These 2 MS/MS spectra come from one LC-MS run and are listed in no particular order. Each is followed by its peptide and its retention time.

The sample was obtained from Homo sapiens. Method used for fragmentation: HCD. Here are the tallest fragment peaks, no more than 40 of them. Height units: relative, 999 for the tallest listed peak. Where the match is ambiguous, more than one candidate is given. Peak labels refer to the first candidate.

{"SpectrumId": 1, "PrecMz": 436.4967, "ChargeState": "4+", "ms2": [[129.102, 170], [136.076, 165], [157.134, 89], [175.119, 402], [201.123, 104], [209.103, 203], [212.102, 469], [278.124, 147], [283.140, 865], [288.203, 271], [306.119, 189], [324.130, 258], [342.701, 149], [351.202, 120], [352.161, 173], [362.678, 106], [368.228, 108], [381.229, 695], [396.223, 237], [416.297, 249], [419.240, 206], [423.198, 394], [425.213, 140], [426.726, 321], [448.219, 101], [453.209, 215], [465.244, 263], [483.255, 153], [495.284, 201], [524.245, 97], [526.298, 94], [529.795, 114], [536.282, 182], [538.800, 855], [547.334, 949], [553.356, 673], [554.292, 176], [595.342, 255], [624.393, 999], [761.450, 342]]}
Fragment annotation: y1 (175.119), LS internal (201.123), HA internal (209.103), b2 (212.102), b3 (283.140), y2 (288.203), a4 (368.228), y6(2+) (381.229), b4 (396.223), y3 (416.297), SDLH internal (453.209), b5-18 (465.244), b5 (483.255), y8(2+) (495.284), a6 (526.298), y9-18(2+) (529.795), b6-18 (536.282), y9(2+) (538.800), y4 (553.356), b6 (554.292), y10(2+) (595.342), y5 (624.393), y6 (761.450)
Suggested sequence: PNALSALSDLHAHKLR - very high
Elution time: 38.3 minutes

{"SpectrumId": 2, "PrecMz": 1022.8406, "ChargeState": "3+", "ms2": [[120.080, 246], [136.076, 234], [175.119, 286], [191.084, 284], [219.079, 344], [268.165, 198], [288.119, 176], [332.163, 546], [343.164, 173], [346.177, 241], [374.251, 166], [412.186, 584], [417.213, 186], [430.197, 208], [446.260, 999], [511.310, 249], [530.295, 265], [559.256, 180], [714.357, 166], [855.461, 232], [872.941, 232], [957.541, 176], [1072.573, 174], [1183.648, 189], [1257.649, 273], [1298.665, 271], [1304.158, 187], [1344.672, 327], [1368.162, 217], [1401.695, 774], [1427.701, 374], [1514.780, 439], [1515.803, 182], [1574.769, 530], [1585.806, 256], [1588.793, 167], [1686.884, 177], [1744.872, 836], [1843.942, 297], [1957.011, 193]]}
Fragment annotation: imm. F (120.080), imm. Y (136.076), y1 (175.119), a2 (191.084), b2 (219.079), b3-64 (268.165), EAS internal (288.119), b3 (332.163), y3 (374.251), y4 (511.310), y12(2+) (714.357), y7 (855.461), y15(2+) (872.941), y10 (1183.648), y11 (1298.665), y23(2+) (1304.158), y24(2+) (1368.162), y12 (1427.701), y13 (1574.769), y15 (1744.872), y16 (1843.942), y17 (1957.011)
Suggested sequence: M(+15.99)ALQEASEAYLVGLFEDTNLC(+57.02)AIHAKR - very high
Elution time: 67.4 minutes